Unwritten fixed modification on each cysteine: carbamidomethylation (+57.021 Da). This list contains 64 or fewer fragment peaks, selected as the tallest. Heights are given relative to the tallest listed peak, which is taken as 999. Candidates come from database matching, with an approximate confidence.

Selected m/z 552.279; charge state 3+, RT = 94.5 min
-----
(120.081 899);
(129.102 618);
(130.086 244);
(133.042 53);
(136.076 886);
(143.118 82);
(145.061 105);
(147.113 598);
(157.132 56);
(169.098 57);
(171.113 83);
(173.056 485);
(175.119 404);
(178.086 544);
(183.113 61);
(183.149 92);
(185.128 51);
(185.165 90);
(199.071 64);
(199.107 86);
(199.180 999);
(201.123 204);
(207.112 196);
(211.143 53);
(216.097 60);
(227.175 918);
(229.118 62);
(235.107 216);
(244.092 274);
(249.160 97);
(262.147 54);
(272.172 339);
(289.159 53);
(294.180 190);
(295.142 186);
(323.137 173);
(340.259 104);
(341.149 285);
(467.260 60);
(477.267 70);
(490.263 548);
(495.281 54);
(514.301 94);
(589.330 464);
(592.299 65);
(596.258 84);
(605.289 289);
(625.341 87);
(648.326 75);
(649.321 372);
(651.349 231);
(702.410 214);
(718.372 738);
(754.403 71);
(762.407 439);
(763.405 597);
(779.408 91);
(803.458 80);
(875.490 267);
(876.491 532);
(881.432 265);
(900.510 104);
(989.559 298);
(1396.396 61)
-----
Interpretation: DGAYATSPLQHLEPR
Reliability: near certain
Molecular formula: C72H111N21O24
Calculated monoisotopic mass: 1653.8111 Da
Species: Mus musculus
Precursor neutral mass: 1653.815 Da
Residues the ladder does not order: D1-G2, Y4-A5, T6-S7, P8-L9, L12-E13
Fragment ions:
  175.119 y1
  272.172 y2
  514.301 y4
  651.349 y5
  779.408 y6
  989.559 y8
  495.281 y8 2+
  589.330 y10 2+
  173.056 b2
  244.092 b3
  875.490 y7-NH3
  145.061 a2
  216.097 a3
  136.076 imm. Y

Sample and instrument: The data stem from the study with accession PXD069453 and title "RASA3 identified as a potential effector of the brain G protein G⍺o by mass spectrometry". Species of origin: Mus musculus. The sample: material: whole brain lysate immunoprecipitate; treatment: anti-Gαo IP, GTPγS; dose: 100 µM nucleotide; extract: gel plug in-gel tryptic digest. Protein cleavage by trypsin. Instrument = Q Exactive Plus.